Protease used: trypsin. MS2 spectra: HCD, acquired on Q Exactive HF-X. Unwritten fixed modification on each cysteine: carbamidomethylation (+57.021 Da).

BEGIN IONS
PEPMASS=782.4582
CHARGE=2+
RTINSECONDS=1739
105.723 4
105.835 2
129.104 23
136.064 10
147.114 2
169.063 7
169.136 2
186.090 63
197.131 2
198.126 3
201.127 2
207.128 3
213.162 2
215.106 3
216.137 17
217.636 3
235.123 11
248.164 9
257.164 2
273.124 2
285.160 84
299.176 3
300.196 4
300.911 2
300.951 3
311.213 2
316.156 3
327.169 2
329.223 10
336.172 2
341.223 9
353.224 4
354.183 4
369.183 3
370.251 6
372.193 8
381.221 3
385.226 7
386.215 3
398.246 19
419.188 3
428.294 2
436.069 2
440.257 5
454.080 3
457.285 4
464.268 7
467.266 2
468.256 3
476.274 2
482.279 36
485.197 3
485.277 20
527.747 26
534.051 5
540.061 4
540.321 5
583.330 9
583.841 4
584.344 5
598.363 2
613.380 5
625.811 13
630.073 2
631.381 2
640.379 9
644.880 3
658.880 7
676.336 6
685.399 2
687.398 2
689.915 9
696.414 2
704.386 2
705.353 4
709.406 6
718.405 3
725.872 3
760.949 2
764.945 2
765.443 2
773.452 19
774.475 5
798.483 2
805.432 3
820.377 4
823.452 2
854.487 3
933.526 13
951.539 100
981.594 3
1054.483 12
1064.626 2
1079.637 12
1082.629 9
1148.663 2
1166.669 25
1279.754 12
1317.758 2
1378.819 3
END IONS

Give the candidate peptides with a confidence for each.
1. GQVLSKPGTITPHTK, near certain

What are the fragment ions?
y1-18 at 129.104 | y1 at 147.114 | b2-17 at 169.063 | b2 at 186.090 | int SK-18 at 198.126 | int LS at 201.127 | int PH-28 at 207.128 | int VL at 213.162 | int SK at 216.137 | int PH at 235.123 | y2 at 248.164 | a3 at 257.164 | b3 at 285.160 | int VLS at 300.196 | int LSK-18 at 311.213 | int LSK at 329.223 | int TPH at 336.172 | int QVL at 341.223 | a4 at 370.251 | b4-17 at 381.221 | y3 at 385.226 | b4 at 398.246 | int VLSK at 428.294 | a5 at 457.285 | y4-18 at 464.268 | b5-18 at 467.266 | b5-17 at 468.256 | y9^2+ at 476.274 | y4 at 482.279 | b5 at 485.277 | y10^2+ at 540.321 | y5 at 583.330 | y11^2+ at 583.841 | y11^2+ isotope at 584.344 | b6 at 613.380 | y12-18^2+ at 631.381 | y12^2+ at 640.379 | b13^2+ at 658.880 | y13^2+ at 689.915 | y6 at 696.414 | b14^2+ at 709.406 | parent-18^2+ at 773.452 | y8 at 854.487 | y9-18 at 933.526 | y9 at 951.539 | b10 at 981.594 | b11-18 at 1064.626 | y10 at 1079.637 | b11 at 1082.629 | y11-18 at 1148.663 | y11 at 1166.669 | y12 at 1279.754 | y13 at 1378.819

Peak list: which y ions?
y1, y2, y3, y4, y5, y6, y8, y9, y10, y11, y12 and y13.

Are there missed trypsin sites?
Count: 0.